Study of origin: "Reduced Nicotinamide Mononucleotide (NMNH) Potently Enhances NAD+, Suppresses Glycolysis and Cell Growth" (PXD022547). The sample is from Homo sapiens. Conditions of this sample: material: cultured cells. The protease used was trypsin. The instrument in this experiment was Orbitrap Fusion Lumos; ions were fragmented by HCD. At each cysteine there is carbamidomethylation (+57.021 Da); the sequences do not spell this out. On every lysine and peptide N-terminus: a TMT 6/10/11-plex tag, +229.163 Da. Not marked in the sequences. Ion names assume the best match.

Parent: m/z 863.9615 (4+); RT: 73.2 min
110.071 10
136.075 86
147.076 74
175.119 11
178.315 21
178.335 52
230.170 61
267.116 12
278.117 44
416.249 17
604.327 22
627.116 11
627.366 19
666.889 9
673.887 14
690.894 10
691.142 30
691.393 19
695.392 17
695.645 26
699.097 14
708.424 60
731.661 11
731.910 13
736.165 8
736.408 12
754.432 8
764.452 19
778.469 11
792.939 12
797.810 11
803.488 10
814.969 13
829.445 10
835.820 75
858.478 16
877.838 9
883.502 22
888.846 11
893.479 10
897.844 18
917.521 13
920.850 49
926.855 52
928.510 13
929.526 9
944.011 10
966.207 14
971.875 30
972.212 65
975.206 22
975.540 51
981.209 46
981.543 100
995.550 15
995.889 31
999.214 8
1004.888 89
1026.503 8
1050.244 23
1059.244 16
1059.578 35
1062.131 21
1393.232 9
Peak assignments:
- 110.07: H immonium
- 136.08: Y immonium
- 147.08: y1
- 230.17: cleaved tag
- 278.12: y2
- 416.25: b1
- 604.33: b3
- 708.42: b12^3
- 764.45: b9^2
- 778.47: b14^3
- 814.97: b10^2
- 829.45: b5
- 835.82: b16^3
- 883.50: b11^2
- 897.84: b17^3
- 926.86: b18^3
- 928.51: b6
- 981.21: b19^3
- 981.54: b19^3 iso1
- 1004.89: b20^3
- 1059.24: b21^3
- 1059.58: b21^3 iso1
- 1062.13: b12^2
Sequence: WTSPQVIKETHKPLGDWSYAYMQ, 99%
PTMs: only the fixed ones
Share of listed intensity explained: 55%
Bonds covered: 16 of 22
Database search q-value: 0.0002
Protein: Delta-1-pyrroline-5-carboxylate dehydrogenase, mitochondrial (ALDH4A1, P30038)
Position in protein: 541-563
Protein's organism: Homo sapiens
Stretches of unproven order: T2-S3, P4-Q5, I7-E9, P13-L14, G15-D16